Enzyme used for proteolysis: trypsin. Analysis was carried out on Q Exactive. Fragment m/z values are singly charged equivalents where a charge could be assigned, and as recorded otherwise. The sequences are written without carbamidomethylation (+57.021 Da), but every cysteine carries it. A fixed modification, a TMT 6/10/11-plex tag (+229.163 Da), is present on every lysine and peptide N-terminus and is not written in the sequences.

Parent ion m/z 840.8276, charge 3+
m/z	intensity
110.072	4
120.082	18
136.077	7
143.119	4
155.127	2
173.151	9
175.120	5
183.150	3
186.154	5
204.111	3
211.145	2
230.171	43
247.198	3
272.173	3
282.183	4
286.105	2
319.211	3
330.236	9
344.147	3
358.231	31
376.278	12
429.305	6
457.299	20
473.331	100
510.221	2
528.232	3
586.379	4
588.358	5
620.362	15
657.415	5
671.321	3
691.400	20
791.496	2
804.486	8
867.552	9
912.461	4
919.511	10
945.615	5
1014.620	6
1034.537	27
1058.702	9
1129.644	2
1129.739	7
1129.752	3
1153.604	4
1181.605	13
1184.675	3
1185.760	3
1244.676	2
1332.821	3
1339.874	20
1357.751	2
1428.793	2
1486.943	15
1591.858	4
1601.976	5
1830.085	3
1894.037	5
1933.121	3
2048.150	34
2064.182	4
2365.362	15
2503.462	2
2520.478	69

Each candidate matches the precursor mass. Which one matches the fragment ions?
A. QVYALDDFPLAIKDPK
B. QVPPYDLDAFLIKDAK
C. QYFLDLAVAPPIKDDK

A. b and y ion matches: 21 for A, 4 for B and 2 for C.

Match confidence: 99%
Fragment annotation: 120.08 = immonium F | 136.08 = immonium Y | 183.15 = int(PL-CO) | 211.15 = int(PL) | 230.17 = cleaved tag | 282.18 = int(PLA) | 330.24 = a(1) | 344.15 = int(LDD) | 358.23 = b(1) | 376.28 = y(1) | 429.31 = a(2) | 457.30 = b(2) | 473.33 = y(2) | 586.38 = int(IKD) | 588.36 = y(3) | 620.36 = b(3) | 657.42 = int(AIKD) | 691.40 = b(4) | 804.49 = b(5) | 867.55 = int(PLAIKD) | 919.51 = b(6) | 945.62 = y(4) | 1034.54 = b(7) | 1058.70 = y(5) | 1129.74 = y(6) | 1181.61 = b(8) | 1339.87 = y(8) | 1486.94 = y(9) | 1601.98 = y(10) | 1830.09 = y(12) | 1933.12 = b(13) | 2048.15 = b(14) | 2064.18 = y(14) | 2520.48 = prec